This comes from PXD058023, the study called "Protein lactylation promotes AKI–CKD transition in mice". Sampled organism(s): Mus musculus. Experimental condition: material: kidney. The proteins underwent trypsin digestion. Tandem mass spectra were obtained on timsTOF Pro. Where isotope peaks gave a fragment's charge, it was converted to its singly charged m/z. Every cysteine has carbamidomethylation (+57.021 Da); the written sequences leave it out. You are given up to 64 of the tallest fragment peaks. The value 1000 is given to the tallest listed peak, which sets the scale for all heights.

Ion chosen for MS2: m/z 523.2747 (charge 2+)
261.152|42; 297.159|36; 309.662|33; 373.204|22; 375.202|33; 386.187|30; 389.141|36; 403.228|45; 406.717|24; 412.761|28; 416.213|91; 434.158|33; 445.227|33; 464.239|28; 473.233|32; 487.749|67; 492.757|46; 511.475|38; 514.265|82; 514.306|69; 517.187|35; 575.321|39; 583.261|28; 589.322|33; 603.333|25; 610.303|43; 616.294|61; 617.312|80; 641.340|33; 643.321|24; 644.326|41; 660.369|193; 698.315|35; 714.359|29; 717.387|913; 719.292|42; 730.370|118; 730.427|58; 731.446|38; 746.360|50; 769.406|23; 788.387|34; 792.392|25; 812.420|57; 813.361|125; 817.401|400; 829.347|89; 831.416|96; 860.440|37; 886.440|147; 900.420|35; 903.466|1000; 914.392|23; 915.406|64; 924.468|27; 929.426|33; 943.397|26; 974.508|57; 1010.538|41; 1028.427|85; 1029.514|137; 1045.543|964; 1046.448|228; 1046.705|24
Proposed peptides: {"AAWGGK[Lactyl]AANK": "high, 90%"}
Modifications: lactylation on K6; Elemental formula: C46H72N14O14; Theoretical neutral mass: 1044.5352 Da; Mass error: -0.4 ppm; Matched intensity: 55%; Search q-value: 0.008; Protein: Fructose-bisphosphate aldolase B (Aldob, Q91Y97); Protein's organism: Mus musculus
Peak annotations:
261.152|42 y2; 297.159|36 unknown; 309.662|33 unknown; 373.204|22 unknown; 375.202|33 unknown; 386.187|30 b4; 389.141|36 unknown; 403.228|45 y4; 406.717|24 unknown; 412.761|28 unknown; 416.213|91 unknown; 434.158|33 unknown; 445.227|33 unknown; 464.239|28 unknown; 473.233|32 unknown; 487.749|67 y9++; 492.757|46 unknown; 511.475|38 unknown; 514.265|82 parent-H2O++; 514.306|69 unknown; 517.187|35 unknown; 575.321|39 unknown; 583.261|28 unknown; 589.322|33 unknown; 603.333|25 unknown; 610.303|43 unknown; 616.294|61 unknown; 617.312|80 unknown; 641.340|33 unknown; 643.321|24 b6; 644.326|41 unknown; 660.369|193 y6; 698.315|35 unknown; 714.359|29 b7; 717.387|913 y7; 719.292|42 unknown; 730.370|118 unknown; 730.427|58 unknown; 731.446|38 unknown; 746.360|50 unknown; 769.406|23 unknown; 788.387|34 unknown; 792.392|25 unknown; 812.420|57 unknown; 813.361|125 unknown; 817.401|400 unknown; 829.347|89 unknown; 831.416|96 unknown; 860.440|37 unknown; 886.440|147 y8-NH3; 900.420|35 unknown; 903.466|1000 y8; 914.392|23 unknown; 915.406|64 unknown; 924.468|27 unknown; 929.426|33 unknown; 943.397|26 unknown; 974.508|57 y9; 1010.538|41 unknown; 1028.427|85 unknown; 1029.514|137 unknown; 1045.543|964 parent; 1046.448|228 unknown; 1046.705|24 unknown